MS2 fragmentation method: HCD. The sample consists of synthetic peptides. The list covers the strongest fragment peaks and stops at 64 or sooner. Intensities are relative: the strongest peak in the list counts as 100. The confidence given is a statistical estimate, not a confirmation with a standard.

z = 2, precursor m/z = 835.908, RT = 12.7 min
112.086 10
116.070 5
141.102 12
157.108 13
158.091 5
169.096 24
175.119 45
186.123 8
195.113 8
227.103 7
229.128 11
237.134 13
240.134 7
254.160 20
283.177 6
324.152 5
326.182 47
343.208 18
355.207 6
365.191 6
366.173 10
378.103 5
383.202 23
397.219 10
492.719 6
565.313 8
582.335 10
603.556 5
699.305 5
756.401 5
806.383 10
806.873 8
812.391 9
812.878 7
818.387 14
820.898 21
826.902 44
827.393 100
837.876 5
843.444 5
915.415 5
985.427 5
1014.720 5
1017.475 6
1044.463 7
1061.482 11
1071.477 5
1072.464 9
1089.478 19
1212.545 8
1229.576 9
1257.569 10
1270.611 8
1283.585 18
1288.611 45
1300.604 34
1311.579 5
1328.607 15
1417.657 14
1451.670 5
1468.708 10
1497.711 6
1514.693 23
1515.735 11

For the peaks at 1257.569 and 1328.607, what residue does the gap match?
That is a gap of 71.038, so it matches alanine (A) (residue mass 71.037).

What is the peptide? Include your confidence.
#1 RPEPSSSSSSSPAAPAR: confident, 99%

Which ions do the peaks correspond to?
175.119 is y1, 343.208 is y3, 582.335 is y6, 756.401 is y8, 1288.611 is y14, 1417.657 is y15, 1514.693 is y16, 254.160 is b2, 383.202 is b3, 915.415 is b9, 1089.478 is b11, 1257.569 is b13, 1328.607 is b14, 157.108 is y1-H2O, 158.091 is y1-NH3, 229.128 is y2-NH3, 326.182 is y3-NH3, 397.219 is y4-NH3, 565.313 is y6-NH3, 1270.611 is y14-H2O, 237.134 is b2-NH3, 365.191 is b3-H2O, 366.173 is b3-NH3, 985.427 is b10-NH3, 492.719 is b10-H2O 2+, 1071.477 is b11-H2O, 1311.579 is b14-NH3, 355.207 is a3, 1061.482 is a11, 1229.576 is a13, 1300.604 is a14, 826.902 is prec-H2O 2+, 827.393 is prec-NH3 2+, 141.102 is internal PA-CO, 169.096 is internal PA, 227.103 is internal PE, 240.134 is internal PAA, 324.152 is internal PEP, 112.086 is imm(R-NH3)